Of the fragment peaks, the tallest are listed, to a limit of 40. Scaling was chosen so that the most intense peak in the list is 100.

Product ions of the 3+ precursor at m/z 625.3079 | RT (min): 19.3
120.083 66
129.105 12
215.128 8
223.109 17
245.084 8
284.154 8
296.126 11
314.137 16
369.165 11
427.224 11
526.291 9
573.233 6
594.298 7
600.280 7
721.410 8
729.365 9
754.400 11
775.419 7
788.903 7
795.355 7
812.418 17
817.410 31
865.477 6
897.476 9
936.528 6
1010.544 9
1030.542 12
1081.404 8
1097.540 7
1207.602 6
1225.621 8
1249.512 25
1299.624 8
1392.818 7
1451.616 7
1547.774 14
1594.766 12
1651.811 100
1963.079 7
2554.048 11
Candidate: SPELKNLDLHGSTDSGFG 90%
Error: +8.8 ppm
Matched intensity: 53%
Bond coverage: 6 of 17
Protein match: Interleukin-10 receptor subunit alpha (IL10RA, Q13651)
Location: 305-322
Taxon: Homo sapiens
Observed mass: 1872.902 Da
Order not shown by the fragments: S1-E3, K5-D8, H10-S15, F17-G18
Labelled peaks: {"120.083": "immonium F", "223.109": "y(2)", "296.126": "b(3)-H2O", "314.137": "b(3)", "427.224": "b(4)", "594.298": "b(11)-NH3^2+", "788.903": "b(15)-H2O^2+", "817.410": "b(16)-H2O^2+", "897.476": "b(8)", "1010.544": "b(9)", "1594.766": "b(15)", "1651.811": "b(16)"}

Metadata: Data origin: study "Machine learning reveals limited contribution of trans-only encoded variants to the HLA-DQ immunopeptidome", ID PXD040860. Organism of origin: Homo sapiens. Experimental condition: run type: fraction series; strain: IHW09063; material: HLA-homozygous B lymphoblastoid cells; medium: RPMI with 15% fetal bovine serum and sodium pyruvate; extract: HLA-DQ-bound peptides (SPVL3 antibody affinity eluate); fraction: RP-HPLC fraction 20. Was there a digestion step? No, the peptides were measured without protease treatment. Analysis was carried out on TripleTOF 5600.